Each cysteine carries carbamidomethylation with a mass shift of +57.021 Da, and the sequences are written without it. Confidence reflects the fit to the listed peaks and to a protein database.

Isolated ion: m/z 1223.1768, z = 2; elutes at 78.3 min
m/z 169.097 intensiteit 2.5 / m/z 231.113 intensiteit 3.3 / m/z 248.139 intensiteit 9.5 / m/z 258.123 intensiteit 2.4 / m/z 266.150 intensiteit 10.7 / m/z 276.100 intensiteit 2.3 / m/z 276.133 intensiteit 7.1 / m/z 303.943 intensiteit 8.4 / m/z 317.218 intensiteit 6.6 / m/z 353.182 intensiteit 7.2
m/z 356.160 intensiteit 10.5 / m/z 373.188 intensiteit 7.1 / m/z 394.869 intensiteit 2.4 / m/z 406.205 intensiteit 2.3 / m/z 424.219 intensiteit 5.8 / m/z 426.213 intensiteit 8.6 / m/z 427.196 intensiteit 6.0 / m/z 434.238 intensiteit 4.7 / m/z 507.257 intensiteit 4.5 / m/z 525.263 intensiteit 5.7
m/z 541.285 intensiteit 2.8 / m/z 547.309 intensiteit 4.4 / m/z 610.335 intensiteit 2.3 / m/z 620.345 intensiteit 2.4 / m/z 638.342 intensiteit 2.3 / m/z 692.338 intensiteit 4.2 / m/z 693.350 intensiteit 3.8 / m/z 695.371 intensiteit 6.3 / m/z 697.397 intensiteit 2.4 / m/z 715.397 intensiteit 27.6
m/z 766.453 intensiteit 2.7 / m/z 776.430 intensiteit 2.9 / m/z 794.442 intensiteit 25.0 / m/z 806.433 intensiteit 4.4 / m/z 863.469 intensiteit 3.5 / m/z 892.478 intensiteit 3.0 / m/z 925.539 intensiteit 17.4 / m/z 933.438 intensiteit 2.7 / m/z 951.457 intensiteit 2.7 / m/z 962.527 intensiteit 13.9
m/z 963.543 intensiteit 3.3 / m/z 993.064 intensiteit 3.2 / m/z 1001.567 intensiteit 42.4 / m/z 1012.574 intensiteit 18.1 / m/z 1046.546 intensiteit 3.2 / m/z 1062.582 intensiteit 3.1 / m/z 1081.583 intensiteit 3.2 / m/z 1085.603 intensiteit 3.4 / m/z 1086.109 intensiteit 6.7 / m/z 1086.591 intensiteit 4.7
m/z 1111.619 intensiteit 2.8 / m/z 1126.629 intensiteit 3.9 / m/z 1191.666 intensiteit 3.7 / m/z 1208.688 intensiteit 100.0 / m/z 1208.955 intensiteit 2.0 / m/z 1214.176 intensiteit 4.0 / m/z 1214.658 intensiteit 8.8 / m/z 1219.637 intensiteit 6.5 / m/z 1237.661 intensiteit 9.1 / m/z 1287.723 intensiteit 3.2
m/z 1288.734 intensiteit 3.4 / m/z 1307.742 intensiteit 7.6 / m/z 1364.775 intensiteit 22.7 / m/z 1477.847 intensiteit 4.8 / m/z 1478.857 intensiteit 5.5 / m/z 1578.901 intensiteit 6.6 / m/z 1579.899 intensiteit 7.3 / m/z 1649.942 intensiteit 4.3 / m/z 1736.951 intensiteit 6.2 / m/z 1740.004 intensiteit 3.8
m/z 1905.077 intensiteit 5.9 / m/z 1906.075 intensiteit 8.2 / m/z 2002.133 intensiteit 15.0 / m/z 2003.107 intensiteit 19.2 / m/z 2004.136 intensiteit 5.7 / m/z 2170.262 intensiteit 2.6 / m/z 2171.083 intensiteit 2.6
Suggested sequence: QFPAPPASATLGVPVSPLPATEGLK [confident]
Molecular formula: C113H181N27O33
Calculated monoisotopic mass: 2444.3315 Da
Error: +3.1 ppm
Intensity explained: 75%
Backbone bonds with an ion: 18 of 24
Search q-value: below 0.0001
Source protein: Nascent polypeptide-associated complex subunit alpha, muscle-specific form (Naca, P70670)
Residues: 455-479
Taxon: Mus musculus
Order not fixed by the main ion series: Q1-F2, P17-L18, P19-A20, T21-E22, G23-K25
Peak annotations: [(317.218, "y3"), (547.309, "y5"), (715.397, "y7"), (925.539, "y9"), (1012.574, "y10"), (1111.619, "y11"), (1208.688, "y12"), (1307.742, "y13"), (1364.775, "y14"), (1477.847, "y15"), (1578.901, "y16"), (1649.942, "y17"), (1736.951, "y18"), (1905.077, "y20"), (2002.133, "y21"), (1001.567, "y21^2"), (1085.603, "y23^2"), (276.133, "b2"), (373.188, "b3"), (541.285, "b5"), (638.342, "b6"), (1081.583, "b11"), (1237.661, "b13"), (697.397, "y7-H2O"), (1191.666, "y12-NH3"), (993.064, "y21-NH3^2"), (258.123, "b2-H2O"), (356.160, "b3-NH3"), (426.213, "b4-H2O"), (427.196, "b4-NH3"), (692.338, "b7-NH3"), (951.457, "b10-NH3"), (1219.637, "b13-H2O"), (248.139, "a2"), (610.335, "a6"), (1214.176, "precursor-H2O^2"), (1214.658, "precursor-NH3^2"), (169.097, "int(PA)"), (266.150, "int(PAP)"), (353.182, "int(PPAS)"), (424.219, "int(PPASA)"), (434.238, "int(PAPPA)"), (525.263, "int(PPASAT)"), (1086.109, "y23^2 13C"), (1478.857, "y15 13C"), (1579.899, "y16 13C"), (1906.075, "y20 13C")]

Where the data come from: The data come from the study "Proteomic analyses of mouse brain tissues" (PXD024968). Species of origin: Mus musculus. Protease used: trypsin. Precursors were fragmented using HCD; instrument: Q Exactive HF.